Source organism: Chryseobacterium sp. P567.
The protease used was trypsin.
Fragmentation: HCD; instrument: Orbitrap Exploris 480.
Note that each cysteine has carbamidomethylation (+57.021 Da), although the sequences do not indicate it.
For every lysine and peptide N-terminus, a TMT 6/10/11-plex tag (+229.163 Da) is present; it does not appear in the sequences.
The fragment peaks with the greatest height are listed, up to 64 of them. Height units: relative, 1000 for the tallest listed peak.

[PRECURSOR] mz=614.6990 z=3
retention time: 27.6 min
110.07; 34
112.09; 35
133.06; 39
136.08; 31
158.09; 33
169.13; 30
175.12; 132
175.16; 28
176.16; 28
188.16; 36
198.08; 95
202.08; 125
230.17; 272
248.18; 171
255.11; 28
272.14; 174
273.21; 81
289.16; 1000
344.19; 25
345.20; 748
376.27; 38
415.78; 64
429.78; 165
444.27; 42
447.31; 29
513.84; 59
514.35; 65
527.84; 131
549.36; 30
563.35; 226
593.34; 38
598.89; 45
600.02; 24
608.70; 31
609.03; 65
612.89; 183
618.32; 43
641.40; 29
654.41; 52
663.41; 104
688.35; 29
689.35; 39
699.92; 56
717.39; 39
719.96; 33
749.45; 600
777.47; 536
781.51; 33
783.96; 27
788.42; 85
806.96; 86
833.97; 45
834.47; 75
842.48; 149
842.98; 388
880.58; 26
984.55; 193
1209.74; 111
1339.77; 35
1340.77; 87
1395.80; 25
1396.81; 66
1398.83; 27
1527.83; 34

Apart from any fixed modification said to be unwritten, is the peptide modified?
Modified: yes (deamidation on N1).

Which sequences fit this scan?
  N(deam)VGKPVAVTLDNR	high

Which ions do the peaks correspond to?
immonium R-NH3 = 112.09 | y(1)-NH3 = 158.09 | y(1) = 175.12 | intact tag = 230.17 | y(2)-NH3 = 272.14 | y(2) = 289.16 | b(1) = 345.20 | b(4)++ = 429.78 | b(2) = 444.27 | internal-VGK = 514.35 | b(6)++ = 527.84 | b(7)++ = 563.35 | p-H2O+++ = 608.70 | p-NH3+++ = 609.03 | b(8)++ = 612.89 | y(5) = 618.32 | b(9)-H2O++ = 654.41 | b(9)++ = 663.41 | y(11)++ = 699.92 | y(6) = 717.39 | b(10)++ = 719.96 | y(12)++ = 749.45 | b(11)++ = 777.47 | y(7) = 788.42 | y(9) = 984.55 | y(11) = 1398.83